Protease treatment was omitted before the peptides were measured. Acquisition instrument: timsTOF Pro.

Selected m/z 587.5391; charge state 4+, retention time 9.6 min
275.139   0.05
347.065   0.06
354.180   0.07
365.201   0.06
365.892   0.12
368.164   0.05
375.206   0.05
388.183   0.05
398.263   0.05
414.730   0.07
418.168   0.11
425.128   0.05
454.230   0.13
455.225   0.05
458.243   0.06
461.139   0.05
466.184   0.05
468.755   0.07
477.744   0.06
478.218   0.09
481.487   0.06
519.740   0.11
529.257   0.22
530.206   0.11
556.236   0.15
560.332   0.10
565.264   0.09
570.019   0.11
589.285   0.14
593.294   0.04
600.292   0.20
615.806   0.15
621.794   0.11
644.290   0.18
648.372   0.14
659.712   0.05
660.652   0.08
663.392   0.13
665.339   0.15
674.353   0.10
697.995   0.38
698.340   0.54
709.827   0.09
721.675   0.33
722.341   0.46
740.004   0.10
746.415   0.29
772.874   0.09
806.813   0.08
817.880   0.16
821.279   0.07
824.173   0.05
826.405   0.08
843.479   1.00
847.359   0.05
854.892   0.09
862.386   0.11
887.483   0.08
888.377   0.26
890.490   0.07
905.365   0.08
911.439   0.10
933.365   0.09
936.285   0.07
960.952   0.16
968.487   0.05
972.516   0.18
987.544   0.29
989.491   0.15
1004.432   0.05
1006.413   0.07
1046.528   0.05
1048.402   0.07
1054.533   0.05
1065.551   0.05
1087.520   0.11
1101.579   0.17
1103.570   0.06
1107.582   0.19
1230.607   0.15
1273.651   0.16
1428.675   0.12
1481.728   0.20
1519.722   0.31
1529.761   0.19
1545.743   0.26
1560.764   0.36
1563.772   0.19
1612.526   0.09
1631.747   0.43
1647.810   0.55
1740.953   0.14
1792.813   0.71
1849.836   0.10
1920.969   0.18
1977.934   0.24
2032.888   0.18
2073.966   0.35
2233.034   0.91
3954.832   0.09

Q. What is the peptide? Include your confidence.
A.
1. LAANGKSADCSVEEEPWKREK (near certain)

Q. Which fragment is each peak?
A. [(843.479, "y6"), (972.516, "y7 +E"), (1101.579, "y8 +E"), (1230.607, "y9 +E"), (615.806, "y9++"), (665.339, "y10++ +V"), (1519.722, "y12 +CS"), (817.880, "y13++ +D"), (1792.813, "y15 +SA"), (960.952, "y16++ +K"), (1977.934, "y17 +G"), (697.995, "y18+++ +N"), (721.675, "y19+++ +A"), (365.201, "y5-NH3++"), (2073.966, "y18-H2O")]

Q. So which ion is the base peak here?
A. That's y6 at m/z 843.479, in other words the last 6 residues (PWKREK), charge 1+.

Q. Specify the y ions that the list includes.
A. y6, y7, y8, y9, y10, y12, y13, y15, y16, y17, y18 and y19.

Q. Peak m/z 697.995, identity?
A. Peak at m/z 697.995, assigned y18+++: the last 18 residues (NGKSADCSVEEEPWKREK), charge 3+.

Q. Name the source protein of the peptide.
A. Excitatory amino acid transporter 2 (Slc1a2, P43006), residues 552 to 572.